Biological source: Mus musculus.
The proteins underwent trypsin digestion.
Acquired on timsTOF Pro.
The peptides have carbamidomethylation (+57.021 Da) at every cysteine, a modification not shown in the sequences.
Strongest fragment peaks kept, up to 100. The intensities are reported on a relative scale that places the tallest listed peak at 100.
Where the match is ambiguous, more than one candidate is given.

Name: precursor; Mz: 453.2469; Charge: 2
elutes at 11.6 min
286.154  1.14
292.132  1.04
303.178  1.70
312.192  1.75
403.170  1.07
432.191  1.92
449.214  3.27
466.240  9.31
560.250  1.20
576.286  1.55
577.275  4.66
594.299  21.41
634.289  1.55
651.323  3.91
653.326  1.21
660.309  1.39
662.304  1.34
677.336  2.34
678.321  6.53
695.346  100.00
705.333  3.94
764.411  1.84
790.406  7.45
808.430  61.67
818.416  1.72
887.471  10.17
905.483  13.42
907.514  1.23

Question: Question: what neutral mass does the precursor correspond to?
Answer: Mass (neutral) 904.479 Da, computed as (m/z − 1.00728) × 2.

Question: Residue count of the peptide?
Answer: 7 residues in total.

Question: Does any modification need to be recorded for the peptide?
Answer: No, nothing to report.

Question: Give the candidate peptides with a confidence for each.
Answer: PLTQYQR
Reliability: 0.99

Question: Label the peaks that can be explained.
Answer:
| m/z | ion |
|---|---|
| 286.15 | y2-NH3 |
| 303.18 | y2 |
| 312.19 | b3 |
| 449.21 | y3-NH3 |
| 466.24 | y3 |
| 576.29 | y4-H2O |
| 577.28 | y4-NH3 |
| 594.30 | y4 |
| 677.34 | y5-H2O |
| 678.32 | y5-NH3 |
| 695.35 | y5 |
| 808.43 | y6 |
| 905.48 | p |

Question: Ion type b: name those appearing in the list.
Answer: b3.

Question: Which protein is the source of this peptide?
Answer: MAP6 domain-containing protein 1 (Map6d1, Q14BB9), residues 65 to 71.

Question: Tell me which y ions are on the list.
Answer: y2, y3, y4, y5 and y6.